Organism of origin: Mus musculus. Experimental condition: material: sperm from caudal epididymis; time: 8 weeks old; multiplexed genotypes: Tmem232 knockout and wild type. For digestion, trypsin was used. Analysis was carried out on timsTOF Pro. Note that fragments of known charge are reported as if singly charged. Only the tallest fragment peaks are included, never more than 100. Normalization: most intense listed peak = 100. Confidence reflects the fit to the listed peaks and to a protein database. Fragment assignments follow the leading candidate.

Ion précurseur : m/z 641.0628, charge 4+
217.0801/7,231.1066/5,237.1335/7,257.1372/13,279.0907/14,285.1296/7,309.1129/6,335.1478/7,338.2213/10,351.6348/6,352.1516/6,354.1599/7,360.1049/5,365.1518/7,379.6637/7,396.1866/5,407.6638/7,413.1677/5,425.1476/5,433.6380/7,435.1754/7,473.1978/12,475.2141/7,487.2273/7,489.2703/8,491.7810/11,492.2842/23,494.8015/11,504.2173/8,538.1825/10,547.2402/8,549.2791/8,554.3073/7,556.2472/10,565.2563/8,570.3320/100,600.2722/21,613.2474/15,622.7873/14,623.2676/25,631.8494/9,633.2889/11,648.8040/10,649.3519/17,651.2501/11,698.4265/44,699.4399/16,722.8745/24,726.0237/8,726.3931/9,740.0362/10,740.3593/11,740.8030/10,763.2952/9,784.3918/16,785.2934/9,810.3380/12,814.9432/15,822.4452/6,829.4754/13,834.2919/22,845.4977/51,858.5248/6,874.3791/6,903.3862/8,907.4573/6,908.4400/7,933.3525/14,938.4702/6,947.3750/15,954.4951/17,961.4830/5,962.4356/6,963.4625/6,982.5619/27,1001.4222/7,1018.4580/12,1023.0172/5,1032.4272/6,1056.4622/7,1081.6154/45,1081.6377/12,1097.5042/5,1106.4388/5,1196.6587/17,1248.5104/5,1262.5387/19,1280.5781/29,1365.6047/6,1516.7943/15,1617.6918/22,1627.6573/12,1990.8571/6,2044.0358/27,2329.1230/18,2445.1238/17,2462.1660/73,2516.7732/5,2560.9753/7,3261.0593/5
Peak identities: 413.1677 (b4-H2O); 491.7810 (y8^2+); 570.3320 (y5); 649.3519 (y11^2+); 698.4265 (y6); 722.8745 (y12^2+); 740.0362 (y19^3+); 740.8030 (b13^2+); 814.9432 (y14^2+); 845.4977 (y7); 933.3525 (b8); 982.5619 (y8); 1081.6154 (y9); 1196.6587 (y10); 1365.6047 (b12); 2044.0358 (y17); 2329.1230 (y20-H2O); 2445.1238 (y21-NH3); 2462.1660 (y21)
Best candidate: VN(+0.98)ESSHYDLAFTDVHFKPGQIR
Confidence: probable, 90%
Alternative assignments: none
Mods: deamidation on N2; Elemental formula: C115H169N31O36; Precursor mass error: -4.9 ppm; Intensity explained: 40%; Bond coverage: 12 of 21; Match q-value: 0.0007; Taxon: Mus musculus; Measured neutral mass: 2560.222 Da